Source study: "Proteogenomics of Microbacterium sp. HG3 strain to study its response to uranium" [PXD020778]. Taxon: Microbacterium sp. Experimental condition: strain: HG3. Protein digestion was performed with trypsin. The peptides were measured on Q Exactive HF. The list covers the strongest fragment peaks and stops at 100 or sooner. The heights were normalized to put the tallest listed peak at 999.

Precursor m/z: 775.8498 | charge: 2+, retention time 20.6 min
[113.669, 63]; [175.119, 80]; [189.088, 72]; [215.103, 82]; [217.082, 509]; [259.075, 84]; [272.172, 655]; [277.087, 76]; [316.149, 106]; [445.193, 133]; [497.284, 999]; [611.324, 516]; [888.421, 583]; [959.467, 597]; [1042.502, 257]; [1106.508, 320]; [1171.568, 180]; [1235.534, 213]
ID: TDVEM[Oxidation]ANYNPQPR, almost certain, 99%
Formula: C64H99N19O24S
Matched intensity: 96%
Bonds covered: 9 of 12
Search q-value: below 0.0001
Assigned peaks: 175.119 y(1), 272.172 y(2), 497.284 y(4), 611.324 y(5), 888.421 y(7), 959.467 y(8), 1106.508 y(9), 1235.534 y(10), 217.082 b(2), 316.149 b(3), 445.193 b(4), 1042.502 y(9)-CH4SO, 189.088 a(2), 215.103 int(DV), 259.075 int(EM[Oxidation]-H2O), 277.087 int(EM[Oxidation])